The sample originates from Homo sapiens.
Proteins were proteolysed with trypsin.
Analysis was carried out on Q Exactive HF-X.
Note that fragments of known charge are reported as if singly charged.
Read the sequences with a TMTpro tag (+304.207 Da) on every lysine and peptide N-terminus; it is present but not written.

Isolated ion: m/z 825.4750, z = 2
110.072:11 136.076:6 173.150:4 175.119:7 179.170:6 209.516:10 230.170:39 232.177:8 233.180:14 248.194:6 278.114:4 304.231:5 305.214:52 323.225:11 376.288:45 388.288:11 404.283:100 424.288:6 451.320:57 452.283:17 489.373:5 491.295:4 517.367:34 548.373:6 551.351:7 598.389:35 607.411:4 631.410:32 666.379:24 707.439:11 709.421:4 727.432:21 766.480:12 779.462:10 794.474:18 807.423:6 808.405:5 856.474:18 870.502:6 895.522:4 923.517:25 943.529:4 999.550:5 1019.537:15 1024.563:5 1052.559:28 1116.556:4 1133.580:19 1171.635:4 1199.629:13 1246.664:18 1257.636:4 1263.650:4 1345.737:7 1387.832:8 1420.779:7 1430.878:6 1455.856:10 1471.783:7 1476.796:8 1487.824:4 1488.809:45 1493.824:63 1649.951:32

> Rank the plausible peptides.
#1 VINYEEFK [99%]

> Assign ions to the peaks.
b1+ = 404.28 | y1+ = 451.32 | whole tag = 305.21 | a1+ = 376.29 | y2+ = 598.39 | b2+ = 517.37 | parent+ = 1649.95 | b3+ = 631.41 | b6+ = 1052.56 | b5+ = 923.52 | y3+ = 727.43 | y6+ = 1133.58 | b4+ = 794.47 | y7+ = 1246.66 | y4+ = 856.47 | y5+ = 1019.54 | b7+ = 1199.63 | a4+ = 766.48 | immonium Y = 136.08 | a6+ = 1024.56 | a2+ = 489.37 | a5+ = 895.52 | y6-NH3+ = 1116.56 | y3-H2O+ = 709.42 | a7+ = 1171.64 | internal NY = 278.11